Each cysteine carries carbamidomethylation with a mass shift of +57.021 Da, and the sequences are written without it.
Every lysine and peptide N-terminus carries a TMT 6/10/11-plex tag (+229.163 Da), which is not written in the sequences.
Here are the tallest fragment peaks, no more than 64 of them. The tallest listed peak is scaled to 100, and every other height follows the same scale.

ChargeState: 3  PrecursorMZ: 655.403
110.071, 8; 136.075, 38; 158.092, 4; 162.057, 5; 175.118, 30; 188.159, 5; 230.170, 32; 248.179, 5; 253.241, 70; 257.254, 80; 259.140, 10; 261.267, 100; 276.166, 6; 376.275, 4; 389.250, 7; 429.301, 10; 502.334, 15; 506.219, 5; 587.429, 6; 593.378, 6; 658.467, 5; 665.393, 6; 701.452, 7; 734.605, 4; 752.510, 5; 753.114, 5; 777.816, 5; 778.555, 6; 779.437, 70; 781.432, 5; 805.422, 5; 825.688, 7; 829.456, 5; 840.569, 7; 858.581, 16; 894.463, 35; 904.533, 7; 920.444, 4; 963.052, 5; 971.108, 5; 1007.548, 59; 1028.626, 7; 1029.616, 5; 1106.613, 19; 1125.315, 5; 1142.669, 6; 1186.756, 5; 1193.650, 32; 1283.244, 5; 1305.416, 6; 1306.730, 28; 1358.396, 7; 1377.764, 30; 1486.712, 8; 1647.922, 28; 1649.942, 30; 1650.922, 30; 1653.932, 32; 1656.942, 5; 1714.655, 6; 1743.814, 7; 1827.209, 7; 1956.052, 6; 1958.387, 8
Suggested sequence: KALSVLDNYLLTR, probability 0.99
PTMs: only the fixed ones | Elemental formula: C84[13C]8H156N20[15N]2O24 | Monoisotopic mass: 1963.1872 Da | Share of listed intensity explained: 45% | Bonds covered: 12 of 12 | Organism: Mytilus galloprovincialis | Observed mass: 1963.187 Da | Order not fixed by the main ion series: none
Interpreted peaks:
779.437: y6+
1007.548: y8+
136.075: immonium Y
894.463: y7+
230.170: intact tag
1193.650: y10+
1377.764: y12+
175.118: y1+
1306.730: y11+
1106.613: y9+
858.581: b4+
502.334: y4+
259.140: y2-NH3+
840.569: b4-H2O+
389.250: y3+
593.378: b7++
276.166: y2+
587.429: b1+
665.393: y5+
506.219: int LDNY
658.467: b2+
158.092: y1-NH3+

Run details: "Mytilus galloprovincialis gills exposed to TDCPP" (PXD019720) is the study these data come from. This sample is of Mytilus galloprovincialis origin. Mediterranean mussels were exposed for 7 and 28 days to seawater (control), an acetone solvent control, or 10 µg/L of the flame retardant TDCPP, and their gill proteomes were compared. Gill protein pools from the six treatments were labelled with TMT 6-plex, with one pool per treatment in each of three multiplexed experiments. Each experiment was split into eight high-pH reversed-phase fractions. The sample: run type: fraction series; material: gills; mixed conditions: control, solvent control (acetone) and TDCPP 10 µg/L at 7 and 28 days; extract: high pH reversed-phase peptide fraction; fraction: fraction 8. Cleavage enzyme: trypsin. Measurements were performed with LTQ Orbitrap Elite as the instrument.